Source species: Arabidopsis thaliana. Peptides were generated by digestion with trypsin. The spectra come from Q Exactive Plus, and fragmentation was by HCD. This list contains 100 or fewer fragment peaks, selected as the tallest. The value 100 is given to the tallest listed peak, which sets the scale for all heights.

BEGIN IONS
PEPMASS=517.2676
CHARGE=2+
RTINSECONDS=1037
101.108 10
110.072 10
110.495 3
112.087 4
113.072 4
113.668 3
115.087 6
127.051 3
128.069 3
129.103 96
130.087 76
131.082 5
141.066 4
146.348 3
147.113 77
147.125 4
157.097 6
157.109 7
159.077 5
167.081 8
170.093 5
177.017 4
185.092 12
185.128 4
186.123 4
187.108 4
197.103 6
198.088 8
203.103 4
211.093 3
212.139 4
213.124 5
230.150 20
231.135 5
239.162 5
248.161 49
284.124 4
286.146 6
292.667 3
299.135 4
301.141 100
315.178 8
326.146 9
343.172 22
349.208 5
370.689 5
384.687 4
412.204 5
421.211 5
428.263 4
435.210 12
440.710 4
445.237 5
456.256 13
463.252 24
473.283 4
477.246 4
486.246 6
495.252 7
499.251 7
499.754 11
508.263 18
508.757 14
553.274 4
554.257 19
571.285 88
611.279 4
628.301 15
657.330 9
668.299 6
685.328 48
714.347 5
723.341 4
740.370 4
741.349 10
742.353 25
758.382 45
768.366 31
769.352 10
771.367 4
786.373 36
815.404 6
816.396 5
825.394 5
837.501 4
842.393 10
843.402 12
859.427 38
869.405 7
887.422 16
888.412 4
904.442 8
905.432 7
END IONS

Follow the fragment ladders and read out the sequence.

Precursor record: m/z 517.2676 | charge 2+ | neutral mass 1032.521 Da.

y ladder, starting at 19.018 for water plus a proton, read from the C-terminus:
y1 147.113: +128.095 = K
y2 248.161: +101.048 = T
y3 349.208: +101.047 = T
y? 463.252: +114.044 = perhaps N, or G + G
Mass difference, last y ion to MH+: 570.28 = unidentified residues

The b series is read from the N-terminus and starts from a proton (1.007):
b? 343.172: +342.165 = tentatively R + W, order unknown
b? 456.256: +113.084 = L/I
b? 571.285: +115.029 = D
b? 628.301: +57.016 = G
b? 685.328: +57.027 = G
b? 786.373: +101.045 = T
b? 887.422: +101.049 = T
What remains between the final b ion and the whole peptide (MH+, less water)? 128.10 = K

Together the steps give [342.165 Da]LDGGTTK, with each open stretch written as its mass. L = Leu or Ile.

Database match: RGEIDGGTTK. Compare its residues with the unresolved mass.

RGE weighs 342.165, for the gap of 342.165.
The peptide's calculated mass is 1032.520 Da.

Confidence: firm
Fragment matches:
m/z 101.11: K immonium
m/z 112.09: R-NH3 immonium
m/z 129.10: y1-H2O
m/z 130.09: y1-NH3
m/z 131.08: int GT-CO
m/z 141.07: int GT-H2O
m/z 147.11: y1
m/z 159.08: int GT
m/z 185.09: int TT-H2O
m/z 197.10: b2-NH3
m/z 203.10: int TT
m/z 230.15: y2-H2O
m/z 231.14: y2-NH3
m/z 248.16: y2
m/z 286.15: b5^2+
m/z 315.18: a3
m/z 326.15: b3-NH3
m/z 343.17: b3
m/z 349.21: y3
m/z 384.69: b8-H2O^2+
m/z 428.26: a4
m/z 435.21: b9-H2O^2+
m/z 445.24: y5-H2O
m/z 456.26: b4
m/z 463.25: y5
m/z 508.26: precursor-H2O^2+
m/z 508.76: precursor-NH3^2+
m/z 553.27: b5-H2O
m/z 554.26: b5-NH3
m/z 571.29: b5
m/z 611.28: b6-NH3
m/z 628.30: b6
m/z 657.33: a7
m/z 668.30: b7-NH3
m/z 685.33: b7
m/z 758.38: a8
m/z 768.37: b8-H2O
m/z 769.35: b8-NH3
m/z 786.37: b8
m/z 859.43: a9
m/z 869.41: b9-H2O
m/z 887.42: b9